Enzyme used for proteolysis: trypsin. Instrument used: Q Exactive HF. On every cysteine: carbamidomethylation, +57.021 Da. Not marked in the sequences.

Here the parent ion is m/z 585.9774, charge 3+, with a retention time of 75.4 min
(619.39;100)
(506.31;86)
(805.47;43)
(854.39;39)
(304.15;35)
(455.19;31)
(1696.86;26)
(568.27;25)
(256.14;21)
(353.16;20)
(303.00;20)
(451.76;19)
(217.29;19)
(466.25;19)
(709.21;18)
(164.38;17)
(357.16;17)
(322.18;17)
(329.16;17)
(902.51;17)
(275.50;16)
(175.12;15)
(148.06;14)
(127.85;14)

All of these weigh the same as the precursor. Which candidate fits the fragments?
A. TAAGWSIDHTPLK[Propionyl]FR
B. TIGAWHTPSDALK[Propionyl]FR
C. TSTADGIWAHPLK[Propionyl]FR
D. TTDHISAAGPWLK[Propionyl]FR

D - TTDHISAAGPWLK[Propionyl]FR.

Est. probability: 0.90
Peaks accounted for:
| m/z | ion |
|---|---|
| 175.12 | y1 |
| 322.18 | y2 |
| 451.76 | y6^2 |
| 455.19 | b4 |
| 506.31 | y3 |
| 568.27 | b5 |
| 619.39 | y4 |
| 805.47 | y5 |
| 854.39 | b9 |
| 902.51 | y6 |